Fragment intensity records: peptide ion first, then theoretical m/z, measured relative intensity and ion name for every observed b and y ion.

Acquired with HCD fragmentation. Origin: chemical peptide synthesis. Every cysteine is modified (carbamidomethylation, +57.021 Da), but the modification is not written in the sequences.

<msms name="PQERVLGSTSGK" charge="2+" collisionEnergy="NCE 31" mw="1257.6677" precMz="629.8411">
<peak_mz>147.113 204.134 226.119 291.166 355.161 392.214 452.764 479.246 484.762 511.262 517.285 528.278 536.267 556.788 581.315 610.331 649.352 723.415 748.420 780.436 867.468 904.521 968.516 1033.564 1055.548 1112.569 1161.622</peak_mz>
<int>0.540 1.000 0.260 0.770 0.170 0.280 0.040 0.200 0.110 0.170 0.050 0.110 0.560 0.080 0.320 0.210 0.180 0.520 0.060 0.210 0.280 0.140 0.390 0.240 0.530 0.590 0.110</int>
<label>"y1" "y2" "b2" "y3" "b3" "y4" "y9^2" "y5" "b9^2" "b4" "y10^2" "b10^2" "y6" "b11^2" "y11^2" "b5" "y7" "b6" "y8" "b7" "b8" "y9" "b9" "y10" "b10" "b11" "y11"</label>
</msms>

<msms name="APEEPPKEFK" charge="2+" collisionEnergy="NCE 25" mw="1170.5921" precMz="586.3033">
<peak_mz>147.113 169.097 294.181 298.140 373.216 423.224 427.182 502.258 524.235 550.785 648.372 745.424 749.383 874.467 878.425 1003.509 1025.494 1100.562</peak_mz>
<int>0.060 0.160 0.270 0.140 0.050 0.020 0.370 0.090 0.020 1.000 0.050 0.710 0.020 0.130 0.170 0.200 0.050 0.020</int>
<label>"y1" "b2" "y2" "b3" "y6^2" "y3" "b4" "y8^2" "b5" "y9^2" "y5" "y6" "b7" "y7" "b8" "y8" "b9" "y9"</label>
</msms>

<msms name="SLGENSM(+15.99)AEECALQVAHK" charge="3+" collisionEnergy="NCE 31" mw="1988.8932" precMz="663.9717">
<peak_mz>147.113 201.123 258.145 284.172 355.209 454.277 582.336 628.309 695.420 701.826 745.342 766.457 802.364 895.396 926.488 1055.530 1184.573 1255.610</peak_mz>
<int>0.559 1.000 0.344 0.656 0.613 0.452 0.538 0.151 0.419 0.097 0.495 0.452 0.301 0.785 0.516 0.473 0.365 0.323</int>
<label>"y1" "b2" "b3" "y2" "y3" "y4" "y5" "y11^2" "y6" "y12^2" "y13^2" "y7" "y14^2" "y16^2" "y8" "y9" "y10" "y11"</label>
</msms>

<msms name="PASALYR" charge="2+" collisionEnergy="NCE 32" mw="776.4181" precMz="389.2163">
<peak_mz>169.097 175.119 256.129 338.182 451.266 522.303 609.336 680.373</peak_mz>
<int>0.210 0.620 0.040 0.080 0.090 0.120 0.790 1.000</int>
<label>"b2" "y1" "b3" "y2" "y3" "y4" "y5" "y6"</label>
</msms>

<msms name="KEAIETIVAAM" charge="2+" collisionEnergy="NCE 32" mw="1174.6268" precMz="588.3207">
<peak_mz>150.058 221.095 393.224 442.266 442.758 571.309 672.356 785.440 884.509 955.546 1026.583</peak_mz>
<int>1.000 0.420 0.120 0.090 0.100 0.050 0.290 0.990 0.530 0.330 0.100</int>
<label>"y1" "y2" "b7^2" "b4" "b8^2" "b5" "b6" "b7" "b8" "b9" "b10"</label>
</msms>

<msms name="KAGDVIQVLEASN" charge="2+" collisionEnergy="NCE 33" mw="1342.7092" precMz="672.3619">
<peak_mz>133.061 200.139 220.093 257.161 291.130 292.674 356.703 372.188 406.237 420.173 462.779 471.256 527.301 533.257 584.340 606.335 632.325 712.399 760.384 811.467 924.551 1053.594 1124.631 1211.663</peak_mz>
<int>1.000 0.040 0.920 0.020 0.240 0.030 0.200 0.090 0.250 0.080 0.110 0.190 0.080 0.090 0.270 0.010 0.020 0.400 0.010 0.680 0.270 0.210 0.120 0.040</int>
<label>"y1" "b2" "y2" "b3" "y3" "b6^2" "b7^2" "b4" "b8^2" "y4" "b9^2" "b5" "b10^2" "y5" "b6" "b12^2" "y6" "b7" "y7" "b8" "b9" "b10" "b11" "b12"</label>
</msms>

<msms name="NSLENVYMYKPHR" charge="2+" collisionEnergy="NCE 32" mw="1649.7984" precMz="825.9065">
<peak_mz>175.119 202.082 315.166 409.231 416.218 444.209 497.750 537.326 547.284 558.252 604.306 657.320 668.827 700.389 725.369 768.885 820.384 831.429 951.424 994.493 1093.561 1207.604 1336.647 1449.731</peak_mz>
<int>0.300 0.390 0.340 0.890 0.020 0.140 0.040 0.250 0.010 0.110 0.040 0.160 0.050 0.340 0.050 0.030 0.050 0.430 0.020 1.000 0.220 0.400 0.320 0.080</int>
<label>"y1" "b2" "b3" "y3" "y6^2" "b4" "y7^2" "y4" "y8^2" "b5" "y9^2" "b6" "y10^2" "y5" "y11^2" "y12^2" "b7" "y6" "b8" "y7" "y8" "y9" "y10" "y11"</label>
</msms>